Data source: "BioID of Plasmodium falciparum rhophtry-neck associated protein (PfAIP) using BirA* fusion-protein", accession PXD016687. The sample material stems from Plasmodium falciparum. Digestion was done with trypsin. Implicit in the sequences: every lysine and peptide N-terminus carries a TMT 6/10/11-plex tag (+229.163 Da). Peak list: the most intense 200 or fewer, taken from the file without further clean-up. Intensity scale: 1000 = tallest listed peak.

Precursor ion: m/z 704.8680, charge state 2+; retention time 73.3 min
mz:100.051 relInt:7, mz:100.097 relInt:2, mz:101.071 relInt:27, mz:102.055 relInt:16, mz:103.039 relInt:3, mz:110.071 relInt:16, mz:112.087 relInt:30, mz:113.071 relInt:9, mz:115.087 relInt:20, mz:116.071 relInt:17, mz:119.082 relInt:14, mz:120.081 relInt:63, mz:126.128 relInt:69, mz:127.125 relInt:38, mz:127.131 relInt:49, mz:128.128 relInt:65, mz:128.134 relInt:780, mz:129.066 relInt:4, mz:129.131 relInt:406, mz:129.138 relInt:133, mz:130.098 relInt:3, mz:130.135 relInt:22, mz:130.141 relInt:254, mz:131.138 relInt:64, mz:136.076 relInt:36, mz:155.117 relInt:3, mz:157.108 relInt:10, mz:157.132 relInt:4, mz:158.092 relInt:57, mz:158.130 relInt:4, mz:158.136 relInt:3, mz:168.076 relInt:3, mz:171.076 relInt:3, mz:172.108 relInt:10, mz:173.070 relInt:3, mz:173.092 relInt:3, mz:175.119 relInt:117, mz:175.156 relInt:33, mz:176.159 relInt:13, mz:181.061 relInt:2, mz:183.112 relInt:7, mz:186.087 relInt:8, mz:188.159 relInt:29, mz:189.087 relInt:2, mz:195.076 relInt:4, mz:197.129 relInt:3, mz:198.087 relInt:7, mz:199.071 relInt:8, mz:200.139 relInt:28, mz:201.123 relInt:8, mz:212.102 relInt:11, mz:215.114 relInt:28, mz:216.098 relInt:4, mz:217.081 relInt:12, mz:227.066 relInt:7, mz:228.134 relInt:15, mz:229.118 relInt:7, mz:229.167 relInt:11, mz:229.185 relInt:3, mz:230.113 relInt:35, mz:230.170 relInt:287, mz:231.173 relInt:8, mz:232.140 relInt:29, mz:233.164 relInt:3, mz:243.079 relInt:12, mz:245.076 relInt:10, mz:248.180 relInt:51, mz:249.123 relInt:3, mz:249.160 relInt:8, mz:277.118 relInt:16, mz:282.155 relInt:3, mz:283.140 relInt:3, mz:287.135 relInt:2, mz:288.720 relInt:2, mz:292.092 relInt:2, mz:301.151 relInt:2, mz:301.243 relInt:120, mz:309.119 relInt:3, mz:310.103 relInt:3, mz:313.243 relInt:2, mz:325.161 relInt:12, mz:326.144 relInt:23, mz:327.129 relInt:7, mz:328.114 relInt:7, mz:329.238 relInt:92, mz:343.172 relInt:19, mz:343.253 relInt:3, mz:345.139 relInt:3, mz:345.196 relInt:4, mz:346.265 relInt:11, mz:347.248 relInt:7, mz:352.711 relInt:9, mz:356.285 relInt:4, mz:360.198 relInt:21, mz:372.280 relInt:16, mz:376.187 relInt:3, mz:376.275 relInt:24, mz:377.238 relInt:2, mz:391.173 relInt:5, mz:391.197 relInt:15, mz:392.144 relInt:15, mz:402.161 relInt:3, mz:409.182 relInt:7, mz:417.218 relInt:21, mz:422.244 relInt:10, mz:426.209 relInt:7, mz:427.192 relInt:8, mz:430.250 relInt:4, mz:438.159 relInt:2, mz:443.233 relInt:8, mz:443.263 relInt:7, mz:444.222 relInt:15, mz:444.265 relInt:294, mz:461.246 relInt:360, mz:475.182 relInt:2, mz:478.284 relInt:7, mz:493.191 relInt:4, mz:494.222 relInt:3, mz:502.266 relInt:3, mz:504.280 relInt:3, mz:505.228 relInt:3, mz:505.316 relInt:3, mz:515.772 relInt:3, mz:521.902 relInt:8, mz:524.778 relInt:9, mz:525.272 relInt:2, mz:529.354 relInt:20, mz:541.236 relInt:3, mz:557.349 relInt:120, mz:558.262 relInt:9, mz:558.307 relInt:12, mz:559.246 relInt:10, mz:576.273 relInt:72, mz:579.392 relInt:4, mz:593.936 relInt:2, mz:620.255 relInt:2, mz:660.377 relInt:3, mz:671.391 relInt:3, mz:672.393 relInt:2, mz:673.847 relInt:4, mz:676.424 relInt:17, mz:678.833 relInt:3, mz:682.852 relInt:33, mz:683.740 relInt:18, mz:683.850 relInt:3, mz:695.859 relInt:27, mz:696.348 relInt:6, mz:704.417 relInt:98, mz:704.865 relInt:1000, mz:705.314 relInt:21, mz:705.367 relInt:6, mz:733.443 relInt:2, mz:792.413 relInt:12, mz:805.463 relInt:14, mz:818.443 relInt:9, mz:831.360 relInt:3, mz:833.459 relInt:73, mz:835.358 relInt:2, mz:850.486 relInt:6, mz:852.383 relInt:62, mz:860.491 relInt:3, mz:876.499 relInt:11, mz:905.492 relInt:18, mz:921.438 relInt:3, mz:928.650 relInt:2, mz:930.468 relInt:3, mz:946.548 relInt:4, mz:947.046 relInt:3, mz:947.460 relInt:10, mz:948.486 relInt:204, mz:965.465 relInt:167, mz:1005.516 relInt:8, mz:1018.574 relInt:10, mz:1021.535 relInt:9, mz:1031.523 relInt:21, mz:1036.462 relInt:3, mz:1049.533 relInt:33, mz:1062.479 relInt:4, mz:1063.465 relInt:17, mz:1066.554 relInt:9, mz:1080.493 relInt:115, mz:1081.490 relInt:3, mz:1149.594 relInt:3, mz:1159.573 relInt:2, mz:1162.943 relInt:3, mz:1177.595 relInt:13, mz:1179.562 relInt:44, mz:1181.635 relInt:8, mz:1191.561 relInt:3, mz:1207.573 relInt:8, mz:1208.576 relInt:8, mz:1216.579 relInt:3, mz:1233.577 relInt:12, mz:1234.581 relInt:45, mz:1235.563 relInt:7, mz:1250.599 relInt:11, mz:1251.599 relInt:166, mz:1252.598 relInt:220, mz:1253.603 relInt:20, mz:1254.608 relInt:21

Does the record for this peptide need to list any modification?
Modifications to report: none.

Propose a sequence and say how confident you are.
{"VDIFEDTQGR": "near certain"}

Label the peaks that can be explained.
{"175.119": "y1 +R", "232.140": "y2 +G", "360.198": "y3 +Q", "461.246": "y4 +T", "576.273": "y5 +D", "852.383": "y7 +FE", "965.465": "y8 +I", "1080.493": "y9 +D", "329.238": "b1 +V", "444.265": "b2 +D", "557.349": "b3 +I", "833.459": "b5 +FE", "948.486": "b6 +D", "1049.533": "b7 +T", "1177.595": "b8 +Q", "157.108": "y1-H2O", "158.092": "y1-NH3", "215.114": "y2-NH3", "343.172": "y3-NH3", "443.233": "y4-H2O", "444.222": "y4-NH3", "558.262": "y5-H2O", "559.246": "y5-NH3", "835.358": "y7-NH3", "947.460": "y8-H2O", "1062.479": "y9-H2O", "1063.465": "y9-NH3", "930.468": "b6-H2O", "1031.523": "b7-H2O", "1159.573": "b8-H2O", "301.243": "a1", "529.354": "a3", "805.463": "a5", "1021.535": "a7", "1149.594": "a8", "695.859": "prec-H2O(2+)", "696.348": "prec-NH3(2+)", "704.865": "prec(2+)", "186.087": "int. QG", "189.087": "int. DT-CO", "199.071": "int. DT-H2O", "201.123": "int. DI-CO", "212.102": "int. TQ-H2O", "217.081": "int. DT", "227.066": "int. ED-H2O", "229.118": "int. DI", "230.113": "int. TQ", "245.076": "int. ED", "249.123": "int. FE-CO", "277.118": "int. FE", "287.135": "int. TQG", "327.129": "int. DTQ-H2O", "345.139": "int. DTQ", "376.187": "int. DIF", "392.144": "int. FED", "402.161": "int. DTQG", "493.191": "int. FEDT", "505.228": "int. DIFE", "101.071": "immonium Q", "102.055": "immonium E", "112.087": "immonium R-NH3", "120.081": "immonium F", "230.170": "whole tag", "126.128": "tag reporter", "127.125": "tag reporter", "127.131": "tag reporter", "128.128": "tag reporter", "128.134": "tag reporter", "129.131": "tag reporter", "129.138": "tag reporter", "130.135": "tag reporter", "130.141": "tag reporter", "131.138": "tag reporter", "231.173": "whole tag 13C", "705.367": "prec(2+) 13C", "1081.490": "y9 13C"}

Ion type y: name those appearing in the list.
y1, y2, y3, y4, y5, y7, y8 and y9.

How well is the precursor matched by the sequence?
By calculation the m/z is 704.8671, which means an error of +1.2 ppm.